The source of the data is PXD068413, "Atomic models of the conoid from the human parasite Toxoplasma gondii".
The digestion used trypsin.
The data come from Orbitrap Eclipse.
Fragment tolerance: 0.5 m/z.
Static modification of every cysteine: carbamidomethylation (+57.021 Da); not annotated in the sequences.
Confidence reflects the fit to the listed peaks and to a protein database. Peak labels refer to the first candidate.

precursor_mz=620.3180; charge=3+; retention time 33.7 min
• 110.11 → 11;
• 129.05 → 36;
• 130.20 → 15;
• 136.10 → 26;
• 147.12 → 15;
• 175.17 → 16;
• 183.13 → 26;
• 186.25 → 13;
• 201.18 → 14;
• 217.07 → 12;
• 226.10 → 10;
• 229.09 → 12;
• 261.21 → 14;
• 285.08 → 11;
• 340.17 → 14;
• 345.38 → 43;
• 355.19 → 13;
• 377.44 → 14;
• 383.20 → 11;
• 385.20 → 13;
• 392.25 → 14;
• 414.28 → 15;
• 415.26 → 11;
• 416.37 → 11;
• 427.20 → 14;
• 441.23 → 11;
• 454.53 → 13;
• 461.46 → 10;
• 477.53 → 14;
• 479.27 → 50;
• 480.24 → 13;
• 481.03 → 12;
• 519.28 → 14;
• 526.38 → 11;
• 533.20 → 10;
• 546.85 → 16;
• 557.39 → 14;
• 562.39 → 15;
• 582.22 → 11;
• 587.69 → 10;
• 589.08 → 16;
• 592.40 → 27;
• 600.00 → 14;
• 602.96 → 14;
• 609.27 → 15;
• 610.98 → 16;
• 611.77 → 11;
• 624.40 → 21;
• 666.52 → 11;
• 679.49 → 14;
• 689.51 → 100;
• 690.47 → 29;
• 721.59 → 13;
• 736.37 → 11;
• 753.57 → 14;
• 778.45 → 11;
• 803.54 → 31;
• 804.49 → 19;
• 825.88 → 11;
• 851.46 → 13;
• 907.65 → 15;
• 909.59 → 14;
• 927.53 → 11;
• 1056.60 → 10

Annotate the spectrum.
y1 at 147.12; y4 at 392.25; y5 at 479.27; y6 at 592.40; y7 at 689.51; y7(2+) at 345.38; y8 at 803.54; b2 at 186.25; b4 at 414.28; b6 at 624.40; b7(2+) at 377.44; b9 at 927.53; b10 at 1056.60; y1-H2O at 129.05; y5 13C at 480.24; y7 13C at 690.47; y8 13C at 804.49

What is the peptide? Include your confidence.
GKVEPLESSENPISGTSK (99%)

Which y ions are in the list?
y1, y4, y5, y6, y7 and y8.

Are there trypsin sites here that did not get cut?
1 altogether: after K2.

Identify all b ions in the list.
b2, b4, b6, b7, b9 and b10.